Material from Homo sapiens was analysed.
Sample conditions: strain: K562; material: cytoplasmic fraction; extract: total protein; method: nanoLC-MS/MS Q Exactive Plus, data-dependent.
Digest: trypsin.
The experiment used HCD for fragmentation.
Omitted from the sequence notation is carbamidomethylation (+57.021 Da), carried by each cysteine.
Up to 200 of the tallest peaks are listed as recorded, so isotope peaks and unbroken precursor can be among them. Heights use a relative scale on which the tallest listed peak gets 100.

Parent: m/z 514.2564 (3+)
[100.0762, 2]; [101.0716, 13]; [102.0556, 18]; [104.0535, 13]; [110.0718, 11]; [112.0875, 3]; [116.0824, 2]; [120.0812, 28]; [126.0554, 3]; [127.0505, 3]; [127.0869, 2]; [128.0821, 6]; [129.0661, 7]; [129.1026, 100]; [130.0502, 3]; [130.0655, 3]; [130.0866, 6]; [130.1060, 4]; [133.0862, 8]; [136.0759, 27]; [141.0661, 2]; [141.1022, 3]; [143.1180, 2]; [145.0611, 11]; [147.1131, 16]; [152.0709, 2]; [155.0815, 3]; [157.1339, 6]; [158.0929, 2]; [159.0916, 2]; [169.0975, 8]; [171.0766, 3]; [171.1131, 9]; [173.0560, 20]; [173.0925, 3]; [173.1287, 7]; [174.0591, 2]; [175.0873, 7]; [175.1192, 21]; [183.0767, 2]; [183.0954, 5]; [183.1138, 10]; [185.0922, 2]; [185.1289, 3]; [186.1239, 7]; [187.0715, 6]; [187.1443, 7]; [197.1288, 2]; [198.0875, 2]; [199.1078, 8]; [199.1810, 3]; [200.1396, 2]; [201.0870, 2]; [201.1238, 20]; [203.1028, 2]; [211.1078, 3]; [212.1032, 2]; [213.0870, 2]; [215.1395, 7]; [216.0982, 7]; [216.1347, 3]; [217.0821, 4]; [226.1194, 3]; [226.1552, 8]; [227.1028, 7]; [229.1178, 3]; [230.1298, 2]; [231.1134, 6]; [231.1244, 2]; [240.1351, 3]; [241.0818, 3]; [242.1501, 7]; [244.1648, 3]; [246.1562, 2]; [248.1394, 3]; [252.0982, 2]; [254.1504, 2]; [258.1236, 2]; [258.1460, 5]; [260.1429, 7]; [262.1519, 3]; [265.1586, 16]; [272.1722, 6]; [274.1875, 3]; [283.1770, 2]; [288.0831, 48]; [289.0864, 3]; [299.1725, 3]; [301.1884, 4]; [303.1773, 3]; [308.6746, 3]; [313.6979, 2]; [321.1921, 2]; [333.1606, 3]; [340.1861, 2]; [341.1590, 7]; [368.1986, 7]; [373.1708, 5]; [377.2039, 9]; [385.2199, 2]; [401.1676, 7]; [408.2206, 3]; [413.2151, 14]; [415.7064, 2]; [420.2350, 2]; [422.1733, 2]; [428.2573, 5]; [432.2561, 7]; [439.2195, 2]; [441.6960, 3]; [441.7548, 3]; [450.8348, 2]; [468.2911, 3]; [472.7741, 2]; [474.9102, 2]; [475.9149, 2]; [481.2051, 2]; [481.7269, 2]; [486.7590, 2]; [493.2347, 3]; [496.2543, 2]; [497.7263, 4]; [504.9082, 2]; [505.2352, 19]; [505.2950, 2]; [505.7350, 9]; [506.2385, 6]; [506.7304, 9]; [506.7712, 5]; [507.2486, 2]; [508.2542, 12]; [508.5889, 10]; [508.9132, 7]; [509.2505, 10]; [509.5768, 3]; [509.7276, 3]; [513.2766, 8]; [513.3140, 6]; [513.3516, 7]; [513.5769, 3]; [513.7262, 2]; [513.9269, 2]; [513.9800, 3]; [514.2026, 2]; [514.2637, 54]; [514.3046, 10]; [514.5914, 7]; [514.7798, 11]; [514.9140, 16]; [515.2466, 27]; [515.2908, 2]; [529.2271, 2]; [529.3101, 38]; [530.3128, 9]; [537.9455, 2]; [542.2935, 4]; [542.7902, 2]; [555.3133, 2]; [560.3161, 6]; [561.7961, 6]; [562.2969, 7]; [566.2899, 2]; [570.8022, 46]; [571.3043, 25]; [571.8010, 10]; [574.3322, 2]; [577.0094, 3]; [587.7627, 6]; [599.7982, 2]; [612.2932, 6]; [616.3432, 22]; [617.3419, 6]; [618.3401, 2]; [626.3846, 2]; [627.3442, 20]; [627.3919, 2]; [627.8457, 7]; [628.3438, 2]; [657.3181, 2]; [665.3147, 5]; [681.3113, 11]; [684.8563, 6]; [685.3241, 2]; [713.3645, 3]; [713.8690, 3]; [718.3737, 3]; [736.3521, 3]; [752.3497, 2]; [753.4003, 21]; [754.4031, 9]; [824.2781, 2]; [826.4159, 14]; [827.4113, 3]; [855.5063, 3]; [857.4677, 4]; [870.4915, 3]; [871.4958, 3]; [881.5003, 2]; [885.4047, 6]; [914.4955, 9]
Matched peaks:
104.0535,imm M
110.0718,imm H
112.0875,imm R-NH3
145.0611,a2
158.0929,y1-NH3
173.0560,b2
174.0591,b2 iso1
175.1192,y1
240.1351,int. GLS-H2O
242.1501,int. LGA
258.1460,int. GLS
262.1519,y2
265.1586,y5++
288.0831,b3
289.0864,b3 iso1
308.6746,y6++
368.1986,y7-H2O++
373.1708,a4
377.2039,y7++
401.1676,b4
432.2561,y4
475.9149,y14+++
497.7263,b10-H2O++
506.7304,b10++
506.7712,y9++
508.2542,precursor-H2O+++
508.5889,precursor-H2O+++ iso1
529.2271,b6
529.3101,y5
530.3128,y5 iso1
542.2935,y10++
542.7902,y10++ iso1
561.7961,y11-H2O++
562.2969,y11-H2O++ iso1
570.8022,y11++
571.3043,y11++ iso1
571.8010,y11++ iso2
616.3432,y6
617.3419,y6 iso1
618.3401,y6 iso2
627.3442,y12++
627.8457,y12++ iso1
628.3438,y12++ iso2
684.8563,y13++
713.3645,y14++
713.8690,y14++ iso1
753.4003,y7
754.4031,y7 iso1
881.5003,y8
Top candidate: N[Deamidated]GDLGAMKHSPGLSR
ID confidence: 99%
Modified residues: deamidation on N1
Chemical formula: C63H105N21O22S
Bond coverage: 13 of 14
Protein: Centrosomal protein of 85 kDa (CEP85, Q6P2H3)
Residues: 132-146
Protein's organism: Homo sapiens
Measured neutral mass: 1539.747 Da
Order not shown by the fragments: G12-L13